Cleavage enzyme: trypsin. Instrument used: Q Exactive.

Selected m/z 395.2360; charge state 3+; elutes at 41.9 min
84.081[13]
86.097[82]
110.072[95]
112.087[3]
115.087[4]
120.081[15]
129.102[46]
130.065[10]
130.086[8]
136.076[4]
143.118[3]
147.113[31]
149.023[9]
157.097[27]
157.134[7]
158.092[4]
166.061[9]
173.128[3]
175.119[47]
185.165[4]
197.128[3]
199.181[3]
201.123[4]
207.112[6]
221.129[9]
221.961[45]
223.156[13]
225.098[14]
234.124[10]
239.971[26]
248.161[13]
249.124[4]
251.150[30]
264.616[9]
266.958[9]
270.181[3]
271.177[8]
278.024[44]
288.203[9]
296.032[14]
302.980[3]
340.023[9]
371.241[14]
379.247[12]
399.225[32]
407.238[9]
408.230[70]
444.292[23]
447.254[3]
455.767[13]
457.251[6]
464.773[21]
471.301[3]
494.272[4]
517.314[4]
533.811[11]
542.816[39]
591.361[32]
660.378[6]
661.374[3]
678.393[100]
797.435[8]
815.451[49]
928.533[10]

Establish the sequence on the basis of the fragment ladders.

The precursor sits at m/z 395.2360 with charge 3+, so the neutral mass is 1182.686 Da.

We read the y series from the C-terminus, starting from water plus a proton (19.018):
y1 175.119: +156.101 = R
y2 288.203: +113.084 = L/I
y 444.292: +156.089 = a gap (could be R, or G + V, in either order)
y 591.361: +147.069 = F
y 678.393: +87.032 = S
y 815.451: +137.058 = H
y 928.533: +113.082 = L/I
What remains between the final y ion and the whole peptide (MH+)? 255.16 = a gap (could be R + V, in either order)

The b series goes from the N-terminus, and its starting value is a proton (1.007):
b 157.097: +156.090 = a gap (could be R, or G + V, in either order)
b 797.435: +640.338 = a gap, not read here
Subtracting water and the last b ion from MH+: 368.25 = a gap, not read here

Between the cleavages of b 157.097 and y 928.533, by the precursor mass: 99.07 = V
Between the cleavages of b 797.435 and y 444.292, by the precursor mass: 57.03 = G
Between the cleavages of b 797.435 and y 288.203, by the precursor mass: 99.06 = V

Together the steps give (156.090 Da)VLHSFGVLR, with each open stretch written as its mass. L = Leu or Ile.

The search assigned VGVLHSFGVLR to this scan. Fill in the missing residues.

- VG: calculated 156.090, observed 156.090
Whole peptide: calculated 1182.687 Da, measured 1182.686.

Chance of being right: 0.99
Peak identities: 678.393 = y6, 110.072 = imm(H), 86.097 = imm(L/I), 408.230 = y7(2+), 815.451 = y7, 175.119 = y1, 129.102 = a2, 542.816 = y10(2+), 591.361 = y5, 251.150 = int(LH), 157.097 = b2, 444.292 = y4, 464.773 = y8(2+), 120.081 = imm(F), 225.098 = int(HS), 455.767 = y8-H2O(2+), 223.156 = int(LH-CO), 533.811 = y10-H2O(2+), 928.533 = y8, 288.203 = y2, 407.238 = int(GVLH), 797.435 = b8, 271.177 = y2-NH3, 660.378 = y6-H2O, 158.092 = y1-NH3, 270.181 = int(GVL), 112.087 = imm(R-NH3)